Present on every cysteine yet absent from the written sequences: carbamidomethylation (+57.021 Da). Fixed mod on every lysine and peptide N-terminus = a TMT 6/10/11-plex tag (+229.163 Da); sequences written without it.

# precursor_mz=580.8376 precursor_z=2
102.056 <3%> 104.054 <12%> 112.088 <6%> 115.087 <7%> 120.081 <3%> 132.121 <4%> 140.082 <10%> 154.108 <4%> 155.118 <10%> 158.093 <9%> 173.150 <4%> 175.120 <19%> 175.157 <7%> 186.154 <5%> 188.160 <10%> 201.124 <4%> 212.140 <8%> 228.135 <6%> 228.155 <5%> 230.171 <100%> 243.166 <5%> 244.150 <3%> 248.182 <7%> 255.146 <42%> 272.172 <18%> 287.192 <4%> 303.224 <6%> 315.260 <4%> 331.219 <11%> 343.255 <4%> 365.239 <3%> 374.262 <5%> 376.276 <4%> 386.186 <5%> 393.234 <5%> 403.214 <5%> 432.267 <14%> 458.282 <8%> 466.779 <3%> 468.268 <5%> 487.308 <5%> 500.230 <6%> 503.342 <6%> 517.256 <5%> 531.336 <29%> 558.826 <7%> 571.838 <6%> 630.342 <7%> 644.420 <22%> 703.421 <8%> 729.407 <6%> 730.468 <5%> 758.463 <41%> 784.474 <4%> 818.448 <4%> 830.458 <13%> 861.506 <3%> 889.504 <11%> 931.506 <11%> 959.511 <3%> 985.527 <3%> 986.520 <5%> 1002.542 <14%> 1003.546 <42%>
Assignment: TTVINMPR (prob. 99%)
Modified residues: only the fixed ones
Chemical formula: C47[13C]4H90N13[15N]O14S
Bonds covered: 7 of 7
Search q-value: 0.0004
Measured neutral mass: 1159.661 Da
Residues the ladder does not order: none
Peak identities:
175.120: y1
272.172: y2
403.214: y3
517.256: y4
630.342: y5
729.407: y6
830.458: y7
331.219: b1
432.267: b2
531.336: b3
644.420: b4
758.463: b5
889.504: b6
158.093: y1-NH3
255.146: y2-NH3
386.186: y3-NH3
500.230: y4-NH3
303.224: a1
503.342: a3
730.468: a5
861.506: a6
571.838: prec-H2O++
201.124: TV internal
228.135: IN internal
104.054: imm(M)
112.088: imm(R-NH3)
230.171: cleaved tag

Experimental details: The sample originates from Mus musculus. Sample conditions: material: pancreatic islets; extract: acyl-RAC palmitoylated protein enrichment. Digestion protease: trypsin. Acquired on Q Exactive HF.